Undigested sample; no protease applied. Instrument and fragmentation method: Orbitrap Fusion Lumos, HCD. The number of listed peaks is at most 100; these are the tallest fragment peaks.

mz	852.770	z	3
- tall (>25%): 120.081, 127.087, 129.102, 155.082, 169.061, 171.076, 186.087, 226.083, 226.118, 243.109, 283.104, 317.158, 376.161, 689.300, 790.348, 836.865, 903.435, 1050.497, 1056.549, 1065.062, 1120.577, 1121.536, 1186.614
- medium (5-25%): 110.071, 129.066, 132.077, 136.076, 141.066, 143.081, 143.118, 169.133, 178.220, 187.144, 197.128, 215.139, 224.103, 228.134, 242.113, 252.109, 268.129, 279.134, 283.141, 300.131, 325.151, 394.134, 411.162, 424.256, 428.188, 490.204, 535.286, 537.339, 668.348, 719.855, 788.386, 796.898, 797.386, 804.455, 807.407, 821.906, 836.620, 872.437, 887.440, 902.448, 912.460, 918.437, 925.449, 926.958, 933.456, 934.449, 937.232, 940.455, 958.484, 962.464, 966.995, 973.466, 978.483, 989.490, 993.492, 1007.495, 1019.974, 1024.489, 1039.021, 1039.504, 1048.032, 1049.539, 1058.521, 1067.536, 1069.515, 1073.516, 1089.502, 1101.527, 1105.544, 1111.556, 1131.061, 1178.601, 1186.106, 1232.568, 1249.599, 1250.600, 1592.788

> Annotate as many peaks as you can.
y3 = 376.161 | y4 = 490.204 | y6 = 689.300 | y7 = 790.348 | y8 = 903.435 | y9 = 1050.497 | y10 = 1121.536 | y11 = 1249.599 | y14 = 1592.788 | y14 2+ = 796.898 | y17 2+ = 966.995 | y19 2+ = 1065.062 | y21 2+ = 1186.106 | b2 = 186.087 | b3 = 300.131 | b4 = 428.188 | y11-NH3 = 1232.568 | y14-NH3 2+ = 788.386 | y17-NH3 2+ = 958.484 | y19-NH3 2+ = 1056.549 | y20-NH3 2+ = 1120.577 | b2-NH3 = 169.061 | b3-NH3 = 283.104 | b4-NH3 = 411.162 | internal-PVLN = 424.256 | internal-PVLNI = 537.339 | imm(H) = 110.071 | imm(F) = 120.081 | imm(Y) = 136.076 | y21 2+ 13C = 1186.614 | y11 13C = 1250.600

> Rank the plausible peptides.
GQNQPVLNITNKQAFITAQNHGY (very high)

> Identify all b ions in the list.
b2, b3 and b4.

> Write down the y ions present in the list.
y3, y4, y6, y7, y8, y9, y10, y11, y14, y17, y19 and y21.